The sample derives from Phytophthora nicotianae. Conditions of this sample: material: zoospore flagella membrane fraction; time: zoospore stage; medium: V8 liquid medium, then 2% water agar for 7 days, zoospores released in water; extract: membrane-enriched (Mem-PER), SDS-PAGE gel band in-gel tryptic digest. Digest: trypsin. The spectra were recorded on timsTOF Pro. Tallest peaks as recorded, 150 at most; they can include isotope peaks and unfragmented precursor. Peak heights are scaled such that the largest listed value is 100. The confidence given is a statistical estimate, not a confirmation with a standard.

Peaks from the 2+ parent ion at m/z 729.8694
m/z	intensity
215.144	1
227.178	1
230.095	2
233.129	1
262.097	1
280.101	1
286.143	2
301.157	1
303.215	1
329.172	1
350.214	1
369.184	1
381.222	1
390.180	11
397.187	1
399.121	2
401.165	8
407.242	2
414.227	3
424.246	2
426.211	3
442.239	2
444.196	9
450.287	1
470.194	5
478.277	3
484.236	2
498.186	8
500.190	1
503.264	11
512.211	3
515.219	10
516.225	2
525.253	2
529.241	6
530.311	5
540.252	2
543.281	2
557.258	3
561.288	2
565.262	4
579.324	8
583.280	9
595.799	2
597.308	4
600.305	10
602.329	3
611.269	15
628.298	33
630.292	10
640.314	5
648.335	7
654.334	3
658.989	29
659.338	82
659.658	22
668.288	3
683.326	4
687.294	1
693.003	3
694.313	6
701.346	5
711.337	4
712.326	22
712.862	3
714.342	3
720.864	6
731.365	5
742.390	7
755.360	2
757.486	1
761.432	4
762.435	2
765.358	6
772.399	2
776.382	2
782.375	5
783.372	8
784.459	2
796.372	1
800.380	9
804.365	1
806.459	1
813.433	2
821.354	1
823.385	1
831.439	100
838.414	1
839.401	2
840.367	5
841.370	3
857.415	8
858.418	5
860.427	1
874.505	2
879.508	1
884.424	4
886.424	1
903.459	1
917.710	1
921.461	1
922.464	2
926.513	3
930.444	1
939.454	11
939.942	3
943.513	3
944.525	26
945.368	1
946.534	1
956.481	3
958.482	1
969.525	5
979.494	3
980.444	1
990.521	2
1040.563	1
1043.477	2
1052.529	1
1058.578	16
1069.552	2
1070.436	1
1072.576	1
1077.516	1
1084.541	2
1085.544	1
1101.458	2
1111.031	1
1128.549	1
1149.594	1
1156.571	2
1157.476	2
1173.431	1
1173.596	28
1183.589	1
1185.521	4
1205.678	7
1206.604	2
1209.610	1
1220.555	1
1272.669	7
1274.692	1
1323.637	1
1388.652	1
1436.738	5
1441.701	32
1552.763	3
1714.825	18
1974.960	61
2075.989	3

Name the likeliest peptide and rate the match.
ADVDNLTAGVIHYA
Estimated confidence: 99%
Runners-up: nothing close

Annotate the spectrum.
390.180 (y3 +HYA) | 503.264 (y4 +I) | 602.329 (y5 +V) | 659.338 (y6 +G) | 831.439 (y8 +TA) | 944.525 (y9 +L) | 1058.578 (y10 +N) | 1173.596 (y11 +D) | 1272.669 (y12 +V) | 286.143 (b3 +ADV) | 401.165 (b4 +D) | 515.219 (b5 +N) | 628.298 (b6 +L) | 800.380 (b8 +TA) | 857.415 (b9 +G) | 956.481 (b10 +V) | 1069.552 (b11 +I) | 1206.604 (b12 +H) | 813.433 (y8-18) | 926.513 (y9-18) | 1040.563 (y10-18) | 1156.571 (y11-17) | 498.186 (b5-17) | 611.269 (b6-17) | 711.337 (b7-18) | 712.326 (b7-17) | 782.375 (b8-18) | 839.401 (b9-18) | 840.367 (b9-17) | 939.454 (b10-17) | 1052.529 (b11-17) | 600.305 (a6) | 720.864 (precursor-18^2) | 407.242 (int(GVIH)) | 516.225 (b5+i) | 841.370 (b9-17+i) | 858.418 (b9+i)

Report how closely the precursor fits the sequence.
The m/z calculates to 729.8648, so the error is +6.3 ppm.

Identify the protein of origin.
Uncharacterized protein (AM587_10008044, A0A0W8BV22), residues 539 to 552 (other genes whose proteins hold it: 4).

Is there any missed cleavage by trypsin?
It has none.